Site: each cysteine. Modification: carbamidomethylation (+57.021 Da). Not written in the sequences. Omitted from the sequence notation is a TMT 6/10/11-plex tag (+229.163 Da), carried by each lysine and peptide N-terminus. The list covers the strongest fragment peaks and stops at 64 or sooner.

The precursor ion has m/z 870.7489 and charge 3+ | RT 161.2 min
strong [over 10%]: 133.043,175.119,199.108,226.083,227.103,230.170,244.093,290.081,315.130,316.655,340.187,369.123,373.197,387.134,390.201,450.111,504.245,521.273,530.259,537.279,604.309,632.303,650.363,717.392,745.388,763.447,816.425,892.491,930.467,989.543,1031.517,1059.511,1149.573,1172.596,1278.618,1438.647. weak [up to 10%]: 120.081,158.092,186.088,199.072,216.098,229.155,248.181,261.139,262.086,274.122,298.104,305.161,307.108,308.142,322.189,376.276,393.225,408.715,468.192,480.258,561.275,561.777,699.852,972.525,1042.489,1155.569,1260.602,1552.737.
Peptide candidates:
#1 CNQIANELCECPELLGSAFR, 99%
Mass error: +0.4 ppm | Intensity explained: 85% | From protein: Glutamate--cysteine ligase catalytic subunit (GCLC, P48506) | Residues: 605-624 | Order taken from the database: none
Identified fragments: 120.081 [Imm-F], 133.043 [Imm-C(cam)], 158.092 [y1-NH3], 175.119 [y1], 186.088 [AN internal], 199.108 [PE-CO internal], 216.098 [GSA internal], 226.083 [NE-H2O internal], 227.103 [PE internal], 230.170 [intact tag], 244.093 [NE internal], 262.086 [CE-CO internal], 274.122 [LC internal], 290.081 [CE internal], 305.161 [y2-NH3], 315.130 [ANE internal], 322.189 [y2], 340.187 [PEL internal], 369.123 [ECP-H2O internal], 387.134 [ECP internal], 390.201 [b1], 393.225 [y3], 450.111 [CEC internal], 480.258 [y4], 504.245 [b2], 537.279 [y5], 604.309 [a3], 632.303 [b3], 650.363 [y6], 717.392 [a4], 745.388 [b4], 763.447 [y7], 816.425 [b5], 892.491 [y8], 930.467 [b6], 972.525 [y9-NH3], 989.543 [y9], 1031.517 [a7], 1042.489 [b7-NH3], 1059.511 [b7], 1149.573 [y10], 1155.569 [b8-NH3], 1172.596 [b8], 1260.602 [y11-H2O], 1278.618 [y11], 1438.647 [y12]

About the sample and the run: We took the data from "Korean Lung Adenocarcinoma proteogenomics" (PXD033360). Source organism: Homo sapiens. Experimental condition: material: lung tissue; clinical group: never-smoker lung adenocarcinoma without EGFR or ALK alteration; extract: tryptic peptides, high-pH reversed-phase fraction, global proteome; fraction: 5. The sample was digested using trypsin. The instrument in this experiment was Q Exactive; ions were fragmented by HCD.